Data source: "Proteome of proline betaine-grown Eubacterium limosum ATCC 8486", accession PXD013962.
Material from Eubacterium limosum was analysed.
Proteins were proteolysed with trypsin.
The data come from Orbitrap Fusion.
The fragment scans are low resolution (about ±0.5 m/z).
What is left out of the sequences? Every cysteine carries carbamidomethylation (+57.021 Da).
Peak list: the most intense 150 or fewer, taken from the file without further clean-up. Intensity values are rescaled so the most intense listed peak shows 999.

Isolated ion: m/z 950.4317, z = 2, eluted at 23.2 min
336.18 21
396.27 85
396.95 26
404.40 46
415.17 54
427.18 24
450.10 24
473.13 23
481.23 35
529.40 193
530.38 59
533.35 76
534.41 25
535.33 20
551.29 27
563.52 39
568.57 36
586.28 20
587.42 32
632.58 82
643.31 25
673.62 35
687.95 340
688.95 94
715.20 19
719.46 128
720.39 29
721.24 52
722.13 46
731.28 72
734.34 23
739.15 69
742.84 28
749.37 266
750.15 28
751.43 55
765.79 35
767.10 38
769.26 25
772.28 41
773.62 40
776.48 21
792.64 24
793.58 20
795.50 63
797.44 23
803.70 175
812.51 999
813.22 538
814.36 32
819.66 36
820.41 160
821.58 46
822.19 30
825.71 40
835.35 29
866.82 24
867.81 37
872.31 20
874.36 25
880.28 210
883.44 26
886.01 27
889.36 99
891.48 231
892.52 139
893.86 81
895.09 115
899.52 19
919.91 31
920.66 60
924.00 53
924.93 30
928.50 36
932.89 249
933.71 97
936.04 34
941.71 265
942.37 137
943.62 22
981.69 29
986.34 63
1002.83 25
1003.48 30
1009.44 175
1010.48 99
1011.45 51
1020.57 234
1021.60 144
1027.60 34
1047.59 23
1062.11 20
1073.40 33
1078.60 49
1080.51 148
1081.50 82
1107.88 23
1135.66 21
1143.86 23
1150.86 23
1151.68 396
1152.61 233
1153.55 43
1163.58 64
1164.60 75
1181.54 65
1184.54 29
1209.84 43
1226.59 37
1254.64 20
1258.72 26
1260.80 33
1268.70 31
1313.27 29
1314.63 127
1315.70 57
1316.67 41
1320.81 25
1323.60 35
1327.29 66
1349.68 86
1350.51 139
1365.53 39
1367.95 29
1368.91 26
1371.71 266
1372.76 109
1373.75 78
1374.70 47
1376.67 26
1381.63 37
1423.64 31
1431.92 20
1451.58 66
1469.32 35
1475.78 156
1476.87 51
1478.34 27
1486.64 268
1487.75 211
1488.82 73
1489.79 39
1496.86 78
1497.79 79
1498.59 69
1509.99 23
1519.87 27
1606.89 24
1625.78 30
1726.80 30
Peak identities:
- b3-18, 396.27
- y3, 404.40
- b4, 529.40
- b4 M+1, 530.38
- y4, 533.35
- y4 M+1, 534.41
- b5, 586.28
- y5, 632.58
- y6, 719.46
- y6 M+1, 720.39
- b6-18, 731.28
- b6, 749.37
- y14^2, 812.51
- b14^2, 813.22
- y7, 820.41
- y7 M+1, 821.58
- b7, 880.28
- y8, 891.48
- y8 M+1, 892.52
- y15^2, 893.86
- parent-18^2, 941.71
- y9-17, 1003.48
- b8, 1009.44
- b8 M+1, 1010.48
- y9, 1020.57
- y9 M+1, 1021.60
- b9, 1080.51
- b9 M+1, 1081.50
- y10, 1151.68
- y10 M+1, 1152.61
- b10-18, 1163.58
- b10, 1181.54
- b11, 1268.70
- y11, 1314.63
- y11 M+1, 1315.70
- b12-18, 1349.68
- y12, 1371.71
- y12 M+1, 1372.76
- y13, 1486.64
- y13 M+1, 1487.75
Match: LYHDGYMEATSVEQTR (0.99)
Modifications: none
Chemical formula: C81H122N22O29S
Explained intensity: 56%
Order taken from the database: T15-R16